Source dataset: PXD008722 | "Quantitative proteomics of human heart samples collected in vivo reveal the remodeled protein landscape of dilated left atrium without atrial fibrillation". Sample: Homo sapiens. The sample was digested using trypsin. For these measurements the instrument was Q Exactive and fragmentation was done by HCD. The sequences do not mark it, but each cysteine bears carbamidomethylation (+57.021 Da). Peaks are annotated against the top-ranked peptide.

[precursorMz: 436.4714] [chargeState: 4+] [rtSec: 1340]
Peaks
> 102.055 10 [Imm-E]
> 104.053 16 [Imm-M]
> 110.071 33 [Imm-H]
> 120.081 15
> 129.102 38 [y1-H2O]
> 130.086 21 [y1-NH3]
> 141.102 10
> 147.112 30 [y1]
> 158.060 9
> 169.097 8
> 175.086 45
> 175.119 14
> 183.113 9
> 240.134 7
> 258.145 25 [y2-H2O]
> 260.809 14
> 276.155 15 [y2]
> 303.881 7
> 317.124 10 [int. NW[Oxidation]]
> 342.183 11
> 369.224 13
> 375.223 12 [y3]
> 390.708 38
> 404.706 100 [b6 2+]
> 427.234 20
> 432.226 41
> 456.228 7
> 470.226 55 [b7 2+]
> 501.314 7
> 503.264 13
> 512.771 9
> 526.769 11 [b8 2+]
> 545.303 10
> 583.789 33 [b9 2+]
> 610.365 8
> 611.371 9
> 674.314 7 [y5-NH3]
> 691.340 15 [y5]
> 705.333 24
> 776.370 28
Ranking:
1. RKEQEHMINW[Oxidation]VEK [fairly high]
Molecular formula: C75H119N23O23S
Mass error: -0.3 ppm
Intensity explained: 53%
Backbone bonds with an ion: 7 of 12
Protein: ATP synthase peripheral stalk subunit b, mitochondrial (ATP5PB, P24539)
Protein positions: 209-221
Taxon: Homo sapiens
Neutral mass: 1741.856 Da
Stretches of unproven order: R1-H6